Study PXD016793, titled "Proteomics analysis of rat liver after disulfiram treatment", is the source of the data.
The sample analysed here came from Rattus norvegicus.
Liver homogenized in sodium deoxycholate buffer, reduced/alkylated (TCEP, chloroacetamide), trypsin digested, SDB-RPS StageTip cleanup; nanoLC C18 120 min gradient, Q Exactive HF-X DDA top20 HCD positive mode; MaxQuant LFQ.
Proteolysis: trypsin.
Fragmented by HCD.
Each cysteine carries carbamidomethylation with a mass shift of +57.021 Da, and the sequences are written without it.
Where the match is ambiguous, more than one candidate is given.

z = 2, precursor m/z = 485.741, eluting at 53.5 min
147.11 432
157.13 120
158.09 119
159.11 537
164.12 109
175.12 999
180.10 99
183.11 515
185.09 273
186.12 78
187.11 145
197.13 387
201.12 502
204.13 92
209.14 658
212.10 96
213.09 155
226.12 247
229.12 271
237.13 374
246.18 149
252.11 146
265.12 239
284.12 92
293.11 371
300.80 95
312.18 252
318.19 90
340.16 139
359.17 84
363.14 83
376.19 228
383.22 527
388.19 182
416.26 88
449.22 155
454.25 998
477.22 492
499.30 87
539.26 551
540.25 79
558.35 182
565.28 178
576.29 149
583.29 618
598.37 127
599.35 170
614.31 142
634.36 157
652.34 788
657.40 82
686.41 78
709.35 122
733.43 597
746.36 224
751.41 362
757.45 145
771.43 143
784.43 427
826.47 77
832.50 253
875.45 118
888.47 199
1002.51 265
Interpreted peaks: 158.09 = y1-NH3 | 175.12 = y1 | 197.13 = a2 | 312.18 = y2 | 383.22 = y3 | 388.19 = b3 | 454.25 = y4 | 565.28 = y5-H2O | 583.29 = y5 | 746.36 = y6
What it could be:
* [Gln->pyro-Glu]-QLYEAAHR, almost certain
Modifications: cyclisation to pyroglutamate on the N-terminus | Elemental formula: C43H63N13O13 | Monoisotopic mass: 969.4668 Da | Species: Rattus norvegicus | Measured neutral mass: 969.467 Da | Residues the ladder does not order: Q1-L2
Likely interfering peptide: LDPQNHVLYSNR, charge 3, m/z 485.92; its peaks: 229.12 = b2 | 376.19 = y3 | 539.26 = y4 | 652.34 = y5 | 751.41 = y6 | 888.47 = y7 | 1002.51 = y8